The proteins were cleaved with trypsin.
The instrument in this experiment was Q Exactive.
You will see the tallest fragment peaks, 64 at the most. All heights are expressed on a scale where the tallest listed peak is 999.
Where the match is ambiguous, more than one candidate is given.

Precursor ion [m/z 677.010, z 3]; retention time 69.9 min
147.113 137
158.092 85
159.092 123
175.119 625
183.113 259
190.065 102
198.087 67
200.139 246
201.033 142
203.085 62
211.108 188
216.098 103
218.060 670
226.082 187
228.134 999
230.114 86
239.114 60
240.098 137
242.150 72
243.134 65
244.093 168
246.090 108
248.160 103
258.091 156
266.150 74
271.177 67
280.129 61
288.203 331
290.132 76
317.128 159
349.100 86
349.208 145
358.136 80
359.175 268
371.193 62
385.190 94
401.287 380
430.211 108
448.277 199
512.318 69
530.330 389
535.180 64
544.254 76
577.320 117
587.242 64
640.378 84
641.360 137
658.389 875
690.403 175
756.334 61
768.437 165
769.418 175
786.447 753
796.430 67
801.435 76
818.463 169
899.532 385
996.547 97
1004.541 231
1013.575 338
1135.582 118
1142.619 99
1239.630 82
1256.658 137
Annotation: 158.092 -> y1-NH3; 175.119 -> y1; 198.087 -> internal NT-H2O; 200.139 -> a2; 203.085 -> internal MA; 211.108 -> b2-NH3; 216.098 -> internal NT; 226.082 -> internal NE-H2O; 228.134 -> b2; 230.114 -> internal TQ; 242.150 -> internal LQ; 243.134 -> internal EL; 244.093 -> internal NE; 246.090 -> internal NM; 271.177 -> y2-NH3; 288.203 -> y2; 317.128 -> internal NMA; 358.136 -> internal NEN; 359.175 -> b3; 371.193 -> internal QEL; 401.287 -> y3; 430.211 -> b4; 512.318 -> y4-H2O; 530.330 -> y4; 544.254 -> b5; 640.378 -> y5-H2O; 641.360 -> y5-NH3; 658.389 -> y5; 756.334 -> b7-NH3; 768.437 -> y6-H2O; 769.418 -> y6-NH3; 786.447 -> y6; 899.532 -> y7; 996.547 -> y8-NH3; 1013.575 -> y8; 1142.619 -> y9; 1239.630 -> y10-NH3; 1256.658 -> y10
Call: LNMANTQNENLQQELLR
Estimated confidence: high
Modified residues: none
Elemental formula: C83H141N27O30S
Backbone bonds with an ion: 14 of 16
Measured neutral mass: 2028.008 Da
Order not fixed by the main ion series: L1-N2, T6-Q7
Probably co-isolated: GC[+57.0215]MWQLEVTTK (2+), giving 147.113 -> y1; 218.060 -> b2; 248.160 -> y2; 349.100 -> b3; 349.208 -> y3; 448.277 -> y4; 535.180 -> b4; 577.320 -> y5; 690.403 -> y6; 818.463 -> y7; 1004.541 -> y8; 1135.582 -> y9